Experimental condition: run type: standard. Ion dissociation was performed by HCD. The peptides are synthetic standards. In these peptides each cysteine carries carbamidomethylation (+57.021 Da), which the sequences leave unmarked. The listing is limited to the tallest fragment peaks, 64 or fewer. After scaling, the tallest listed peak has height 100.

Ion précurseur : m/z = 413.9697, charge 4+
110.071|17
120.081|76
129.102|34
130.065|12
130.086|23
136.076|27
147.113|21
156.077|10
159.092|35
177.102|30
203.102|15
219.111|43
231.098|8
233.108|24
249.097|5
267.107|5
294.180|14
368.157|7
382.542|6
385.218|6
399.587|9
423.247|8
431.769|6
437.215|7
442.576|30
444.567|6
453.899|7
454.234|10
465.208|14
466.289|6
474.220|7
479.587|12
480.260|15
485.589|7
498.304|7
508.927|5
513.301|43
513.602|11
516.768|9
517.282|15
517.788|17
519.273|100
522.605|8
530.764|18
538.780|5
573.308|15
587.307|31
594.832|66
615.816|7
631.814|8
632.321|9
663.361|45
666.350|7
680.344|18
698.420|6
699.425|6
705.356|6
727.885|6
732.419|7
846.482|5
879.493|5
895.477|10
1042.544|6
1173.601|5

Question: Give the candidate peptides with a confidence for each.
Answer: PTEHYYRLLWFK [0.99]

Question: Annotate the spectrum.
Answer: 110.071 -> H immonium, 120.081 -> F immonium, 129.102 -> y1-H2O, 130.086 -> y1-NH3, 136.076 -> Y immonium, 147.113 -> y1, 159.092 -> W immonium, 203.102 -> TE-CO internal, 231.098 -> TE internal, 233.108 -> b4²⁺, 249.097 -> EH-H2O internal, 267.107 -> EH internal, 294.180 -> y2, 368.157 -> TEH internal, 431.769 -> y6²⁺, 437.215 -> a4, 442.576 -> y9³⁺, 453.899 -> b10³⁺, 454.234 -> b10³⁺ iso1, 465.208 -> b4, 474.220 -> b7²⁺, 480.260 -> y3, 485.589 -> y10³⁺, 513.301 -> y7²⁺, 519.273 -> y11³⁺, 530.764 -> b8²⁺, 587.307 -> b9²⁺, 594.832 -> y8²⁺, 663.361 -> y9²⁺, 680.344 -> b10²⁺, 727.885 -> y10²⁺, 1173.601 -> b9

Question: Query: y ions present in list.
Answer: y1, y2, y3, y6, y7, y8, y9, y10 and y11.

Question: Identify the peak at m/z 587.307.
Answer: Peak at m/z 587.307, assigned b9²⁺: the first 9 residues (PTEHYYRLL), charge 2+.

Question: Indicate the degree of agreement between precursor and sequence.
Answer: The calculated value is m/z 413.9701, and the resulting error is -0.8 ppm.

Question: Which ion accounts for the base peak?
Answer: The m/z 519.273 peak is y11³⁺, meaning the last 11 residues (TEHYYRLLWFK), charge 3+.